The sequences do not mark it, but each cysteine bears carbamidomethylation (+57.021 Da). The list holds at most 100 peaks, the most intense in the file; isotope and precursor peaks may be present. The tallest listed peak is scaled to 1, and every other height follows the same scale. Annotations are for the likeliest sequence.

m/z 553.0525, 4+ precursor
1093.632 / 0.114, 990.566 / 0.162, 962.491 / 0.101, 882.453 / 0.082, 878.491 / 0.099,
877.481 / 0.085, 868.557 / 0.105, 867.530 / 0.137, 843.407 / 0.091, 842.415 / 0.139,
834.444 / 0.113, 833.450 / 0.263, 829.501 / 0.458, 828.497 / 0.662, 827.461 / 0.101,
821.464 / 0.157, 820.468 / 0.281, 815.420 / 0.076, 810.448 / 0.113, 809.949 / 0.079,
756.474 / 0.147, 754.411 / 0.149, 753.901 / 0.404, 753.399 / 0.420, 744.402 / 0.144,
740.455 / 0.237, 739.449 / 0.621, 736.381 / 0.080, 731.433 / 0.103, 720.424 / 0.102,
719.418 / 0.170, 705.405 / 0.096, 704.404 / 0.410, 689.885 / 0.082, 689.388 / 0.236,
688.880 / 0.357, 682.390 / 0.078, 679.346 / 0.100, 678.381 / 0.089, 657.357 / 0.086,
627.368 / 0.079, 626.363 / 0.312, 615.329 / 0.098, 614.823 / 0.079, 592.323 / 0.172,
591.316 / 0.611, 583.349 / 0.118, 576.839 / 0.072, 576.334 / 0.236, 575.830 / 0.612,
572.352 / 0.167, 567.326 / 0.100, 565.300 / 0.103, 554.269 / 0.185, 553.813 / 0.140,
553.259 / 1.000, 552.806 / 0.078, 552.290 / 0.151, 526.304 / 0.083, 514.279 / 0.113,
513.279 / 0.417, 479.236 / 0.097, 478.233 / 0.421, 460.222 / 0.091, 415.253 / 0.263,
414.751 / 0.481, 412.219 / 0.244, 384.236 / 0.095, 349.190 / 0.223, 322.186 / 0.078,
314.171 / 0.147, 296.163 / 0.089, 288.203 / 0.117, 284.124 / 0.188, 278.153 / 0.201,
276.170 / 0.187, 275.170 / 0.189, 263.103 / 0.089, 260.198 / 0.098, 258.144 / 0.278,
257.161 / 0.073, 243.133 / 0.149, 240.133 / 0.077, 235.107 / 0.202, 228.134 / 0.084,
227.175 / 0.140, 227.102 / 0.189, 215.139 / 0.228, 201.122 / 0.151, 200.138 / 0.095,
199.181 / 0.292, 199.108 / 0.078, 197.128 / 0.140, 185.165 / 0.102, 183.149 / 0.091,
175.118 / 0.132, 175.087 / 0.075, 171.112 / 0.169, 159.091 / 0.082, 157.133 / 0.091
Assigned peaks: 278.153 = y2+; 349.190 = y3+; 478.233 = y4+; 591.316 = y5+; 296.163 = y5++; 704.404 = y6+; 833.450 = y7+; 962.491 = y8+; 384.236 = b3+; 513.279 = b4+; 626.363 = b5+; 739.449 = b6+; 867.530 = b7+; 1093.632 = b9+; 575.830 = b10++; 688.880 = b12++; 753.399 = b13++; 809.949 = b14++; 460.222 = y4-H2O+; 815.420 = y7-H2O+; 567.326 = b10-NH3++; 744.402 = b13-H2O++; 199.108 = internal PE-CO; 199.181 = internal IL-CO; 200.138 = internal LN-CO; 215.139 = internal EI-CO; 227.102 = internal PE; 227.175 = internal IL; 228.134 = internal LN; 243.133 = internal EI; 284.124 = internal PEG; 314.171 = internal IEA; 412.219 = internal KPEG; 479.236 = y4+ M+1; 514.279 = b4+ M+1; 576.334 = b10++ M+1; 576.839 = b10++ M+2; 592.323 = y5+ M+1; 627.368 = b5+ M+1; 689.388 = b12++ M+1; 689.885 = b12++ M+2; 705.405 = y6+ M+1; 740.455 = b6+ M+1; 753.901 = b13++ M+1; 810.448 = b14++ M+1
ID: RLNEILKPEGPEELIEAMK (prob. 0.99)
Monoisotopic mass: 2208.1824 Da | Bonds covered: 14 of 18 | Species: Aquifex aeolicus | Order not shown by the fragments: R1-N3, P8-E9, M18-K19

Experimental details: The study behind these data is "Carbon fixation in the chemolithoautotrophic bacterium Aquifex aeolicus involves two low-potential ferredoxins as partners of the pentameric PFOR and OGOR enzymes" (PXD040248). The origin of the sample is Aquifex aeolicus. The sample: strain: VF5; material: cells; medium: SME mineral medium with thiosulfate under H2/CO2; time: late exponential phase; extract: total protein extract (5% SDS), S-Trap digestion. Proteins were cut into peptides with trypsin. Spectra from Q Exactive, fragmentation method HCD.